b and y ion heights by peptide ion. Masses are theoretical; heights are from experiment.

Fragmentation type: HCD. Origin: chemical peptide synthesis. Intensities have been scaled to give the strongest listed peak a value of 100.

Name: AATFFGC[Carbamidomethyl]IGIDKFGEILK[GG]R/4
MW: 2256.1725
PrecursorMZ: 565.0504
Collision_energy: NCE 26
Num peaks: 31
143.08 9 b(2)
175.12 2 y(1)
244.13 7 b(3)
265.67 3 y(3)^2
322.22 3 y(4)^2
391.20 2 b(4)
417.26 8 y(2)
444.93 2 y(10)^3
463.93 5 y(11)^3
501.63 3 y(12)^3
530.34 12 y(3)
538.27 2 b(5)
552.83 3 y(8)^2
554.97 4 y(13)^3
573.98 3 y(14)^3
610.34 19 y(9)^2
623.00 20 y(15)^3
643.42 4 y(4)
666.89 18 y(10)^2
672.02 10 y(16)^3
695.40 100 y(11)^2
705.71 10 y(17)^3
729.39 1 y(18)^3
751.94 22 y(12)^2
755.32 5 b(7)
807.88 1 b(15)^2
829.49 4 y(6)
831.95 3 y(13)^2
860.46 17 y(14)^2
934.00 15 y(15)^2
976.56 3 y(7)

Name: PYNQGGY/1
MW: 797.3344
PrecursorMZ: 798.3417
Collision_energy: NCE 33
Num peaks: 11
182.08 11 y(1)
239.10 11 y(2)
261.12 86 b(2)
296.12 5 y(3)
375.17 100 b(3)
424.18 22 y(4)
503.22 47 b(4)
538.23 20 y(5)
560.25 11 b(5)
617.27 8 b(6)
701.29 5 y(6)

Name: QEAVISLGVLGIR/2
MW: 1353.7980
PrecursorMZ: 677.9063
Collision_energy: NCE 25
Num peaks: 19
175.12 4 y(1)
258.11 23 b(2)
329.15 25 b(3)
345.22 11 y(3)
428.21 25 b(4)
458.31 11 y(4)
464.30 3 y(9)^2
541.30 9 b(5)
557.38 6 y(5)
614.40 52 y(6)
628.33 4 b(6)
727.48 25 y(7)
741.41 2 b(7)
814.51 100 y(8)
927.60 92 y(9)
1010.59 2 b(10)
1026.67 27 y(10)
1097.70 38 y(11)
1226.75 3 y(12)

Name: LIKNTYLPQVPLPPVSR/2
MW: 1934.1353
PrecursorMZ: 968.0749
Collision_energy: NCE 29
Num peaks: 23
175.12 3 y(1)
227.18 2 b(2)
262.15 1 y(2)
355.27 2 b(3)
458.27 3 y(4)
469.31 6 b(4)
555.32 22 y(5)
570.36 4 b(5)
733.42 9 b(6)
765.46 33 y(7)
846.51 16 b(7)
854.99 15 y(15)^2
864.53 5 y(8)
992.59 2 y(9)
1071.62 2 b(9)
1089.64 100 y(10)
1170.69 5 b(10)
1202.73 18 y(11)
1365.79 11 y(12)
1380.82 3 b(12)
1466.84 7 y(13)
1580.88 11 y(14)
1708.97 1 y(15)

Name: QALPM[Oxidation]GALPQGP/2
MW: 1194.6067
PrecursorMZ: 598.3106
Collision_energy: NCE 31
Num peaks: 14
116.07 54 y(1)
173.09 100 y(2)
200.10 12 b(2)
301.15 7 y(3)
313.19 27 b(3)
398.20 96 y(4)
511.29 17 y(5)
557.28 6 b(5)
614.30 17 b(6)
685.33 30 b(7)
798.42 47 b(8)
883.43 12 y(9)
1023.53 5 b(10)
1080.55 4 b(11)

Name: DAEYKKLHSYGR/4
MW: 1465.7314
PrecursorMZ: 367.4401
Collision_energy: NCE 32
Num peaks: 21
175.12 32 y(1)
187.07 7 b(2)
232.14 36 y(2)
241.62 4 y(4)^2
310.15 36 y(5)^2
316.11 2 b(3)
330.19 2 y(8)^3
358.19 4 b(9)^3
366.69 13 y(6)^2
384.55 18 y(9)^3
395.20 41 y(3)
427.56 2 y(10)^3
430.74 31 y(7)^2
451.24 13 y(11)^3
482.24 100 y(4)
494.79 27 y(8)^2
576.32 18 y(9)^2
619.29 36 y(5)
640.84 3 y(10)^2
732.38 27 y(6)
860.47 13 y(7)

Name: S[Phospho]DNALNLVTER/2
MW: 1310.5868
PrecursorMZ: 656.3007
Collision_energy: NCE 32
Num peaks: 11
175.12 32 y(1)
304.16 5 y(2)
397.08 15 b(3)
405.21 50 y(3)
468.11 11 b(4)
504.28 43 y(4)
617.36 31 y(5)
731.40 100 y(6)
844.49 76 y(7)
915.53 61 y(8)
1029.57 5 y(9)